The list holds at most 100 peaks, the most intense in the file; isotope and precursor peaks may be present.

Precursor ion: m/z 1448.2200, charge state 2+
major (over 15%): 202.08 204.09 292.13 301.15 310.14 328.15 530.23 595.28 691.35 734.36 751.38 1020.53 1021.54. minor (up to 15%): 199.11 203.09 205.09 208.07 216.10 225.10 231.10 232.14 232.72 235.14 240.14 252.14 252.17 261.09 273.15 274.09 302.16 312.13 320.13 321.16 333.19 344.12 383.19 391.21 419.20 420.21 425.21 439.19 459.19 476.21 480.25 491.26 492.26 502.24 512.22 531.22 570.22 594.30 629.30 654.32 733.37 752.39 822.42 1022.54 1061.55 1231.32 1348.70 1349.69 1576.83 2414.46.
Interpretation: SNVYQPTEMAVVLN(+0.98)GGTIPTAPPSHTGR
Probability correct: 90%
Modified residues: deamidation on N14
Formula: C125H199N35O42S
Theoretical neutral mass: 2894.4233 Da
Precursor mass error: +0.8 ppm
Explained intensity: 68%
Bonds covered: 10 of 27
Residues the ladder does not order: S1-N2, Y4-V12, L13-N14, G15-I18, P19-T20, P23-H25, G27-R28
Fragment matches: 199.11 = internal PT, 202.08 = b2, 203.09 = internal MA, 216.10 = internal GGT, 225.10 = internal SH, 231.10 = internal TE, 232.14 = y2, 261.09 = internal EM, 273.15 = a3, 292.13 = internal YQ, 301.15 = b3, 302.16 = internal MAV, 310.14 = internal PTE-H2O, 328.15 = internal PTE, 333.19 = y3, 419.20 = internal PPSH, 420.21 = internal PPSH iso1, 459.19 = internal PTEM, 530.23 = internal PTEMA, 629.30 = internal PTEMAV, 654.32 = y6, 733.37 = y7-H2O, 734.36 = y7-NH3, 751.38 = y7, 752.39 = y7 iso1, 822.42 = y8, 1020.53 = y10, 1021.54 = y10 iso1, 1022.54 = y10 iso2, 1348.70 = y14, 1576.83 = y16

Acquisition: Sample origin: Homo sapiens. Conditions of this sample: material: urinary exosomes. Proteolytic enzyme: trypsin. The method of fragmentation was HCD.